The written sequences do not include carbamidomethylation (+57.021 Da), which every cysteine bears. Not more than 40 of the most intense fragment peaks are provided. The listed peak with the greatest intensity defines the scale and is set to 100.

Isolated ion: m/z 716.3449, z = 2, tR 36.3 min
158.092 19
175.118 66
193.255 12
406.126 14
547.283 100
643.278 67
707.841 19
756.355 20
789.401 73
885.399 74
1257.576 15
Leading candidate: RQNEDIEPTSSR, strong
Elemental formula: C56H94N20O24
Precursor mass error: +0.2 ppm
Backbone bonds with an ion: 4 of 11
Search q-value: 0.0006
Protein match: WD repeat-containing protein 70 (WDR70, Q9NW82)
Taxon: Homo sapiens
Measured neutral mass: 1430.675 Da
Residues whose order the peaks leave open: R1-D5, P8-S11
Peak identities:
158.092 19 y1-17
175.118 66 y1
193.255 12 ?
406.126 14 ?
547.283 100 y5
643.278 67 b5
707.841 19 parent-17^2
756.355 20 b6
789.401 73 y7
885.399 74 b7
1257.576 15 b11

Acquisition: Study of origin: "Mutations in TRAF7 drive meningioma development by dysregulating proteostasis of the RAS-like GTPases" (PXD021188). The sample derives from Homo sapiens. For digestion, trypsin was used. Acquisition was done on Q Exactive HF.